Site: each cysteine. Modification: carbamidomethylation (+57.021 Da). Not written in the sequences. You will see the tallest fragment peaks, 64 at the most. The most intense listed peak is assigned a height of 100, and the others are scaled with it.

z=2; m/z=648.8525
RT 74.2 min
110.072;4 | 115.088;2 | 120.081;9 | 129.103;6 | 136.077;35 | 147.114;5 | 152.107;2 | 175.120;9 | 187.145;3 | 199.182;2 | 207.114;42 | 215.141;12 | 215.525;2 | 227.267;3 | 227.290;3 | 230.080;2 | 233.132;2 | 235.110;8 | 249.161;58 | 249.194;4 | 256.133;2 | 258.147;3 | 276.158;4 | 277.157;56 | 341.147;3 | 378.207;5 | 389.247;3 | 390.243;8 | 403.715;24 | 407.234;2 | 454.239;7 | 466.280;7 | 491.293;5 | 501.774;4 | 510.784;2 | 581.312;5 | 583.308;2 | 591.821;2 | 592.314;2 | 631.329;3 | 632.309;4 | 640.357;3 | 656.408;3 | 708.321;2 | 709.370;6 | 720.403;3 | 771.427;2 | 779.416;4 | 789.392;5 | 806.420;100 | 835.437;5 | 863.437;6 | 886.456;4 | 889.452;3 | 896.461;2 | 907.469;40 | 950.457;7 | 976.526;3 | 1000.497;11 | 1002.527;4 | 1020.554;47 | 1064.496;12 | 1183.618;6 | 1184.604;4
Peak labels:
immonium Y 136.077
y1 175.120
LT-28 internal 187.145
LT internal 215.141
a2 249.161
b2 277.157
PQD internal 341.147
YLT internal 378.207
b3 390.243
y6^2 403.715
y7^2 454.239
y3 466.280
b4 491.293
y8-18^2 501.774
y8^2 510.784
y4 581.312
y9-18^2 583.308
y9^2 592.314
PQDYK internal 632.309
y5 709.370
y6-17 789.392
y6 806.420
y7-18 889.452
y7 907.469
y8 1020.554
y9 1183.618
Peptide call: LYLTPQDYKR
Est. probability: 99%
Other possibilities: n/a
Chemical formula: C60H93N15O17; Calculated mass: 1295.6874 Da; Precursor error: +2.4 ppm; Explained intensity: 71%; Taxon: Homo sapiens; Precursor neutral mass: 1295.690 Da; Specificity: one end was not made by the enzyme

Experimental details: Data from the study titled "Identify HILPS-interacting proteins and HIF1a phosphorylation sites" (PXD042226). The sample originates from Homo sapiens. Sample details: material: RNA pull-down eluate; treatment: bait: biotinylated antisense HILPS RNA (control). The digestion used trypsin. Fragmentation was carried out by HCD, with Q Exactive as the instrument.